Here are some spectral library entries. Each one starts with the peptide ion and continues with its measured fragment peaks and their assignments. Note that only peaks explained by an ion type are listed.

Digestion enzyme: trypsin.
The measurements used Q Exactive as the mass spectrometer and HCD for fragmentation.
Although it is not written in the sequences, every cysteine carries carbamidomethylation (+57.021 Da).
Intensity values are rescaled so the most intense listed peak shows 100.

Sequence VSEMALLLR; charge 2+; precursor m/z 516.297
72.082 87 immonium V
84.045 10 immonium E-18
86.097 100 immonium L/I
102.055 9 immonium E
159.113 21 a2
175.119 35 y1
187.108 10 b2
288.202 9 y2
585.410 8 y5
932.522 9 y8
Reliability: 90%

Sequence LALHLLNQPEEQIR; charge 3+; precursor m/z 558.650
157.133 18 a2
175.119 51 y1
386.203 34 y6(2+)
435.272 22 b4
545.305 28 y4
548.355 26 b5
674.345 21 y5
771.400 100 y6
775.488 18 b7
Reliability: 99%

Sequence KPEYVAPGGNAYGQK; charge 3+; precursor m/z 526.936
129.102 31 y1-18
130.086 10 y1-17
136.076 21 immonium Y
143.118 25 VA-28 internal
147.113 24 y1
155.081 14 PG internal
171.113 29 VA internal
199.107 10 PE-28 internal
226.155 19 b2
227.103 11 PE internal
293.113 9 EY internal
332.193 27 y3
355.195 8 b3
390.165 17 PEY internal
437.706 14 y9-17(2+)
446.219 96 y9(2+)
489.235 10 PEYV internal
495.257 28 y4
518.260 40 b4
566.292 16 y5
617.330 63 b5
660.375 14 a6
680.336 10 y6
688.365 100 b6
737.357 23 y7
794.378 74 y8
891.432 59 y9
Reliability: 99%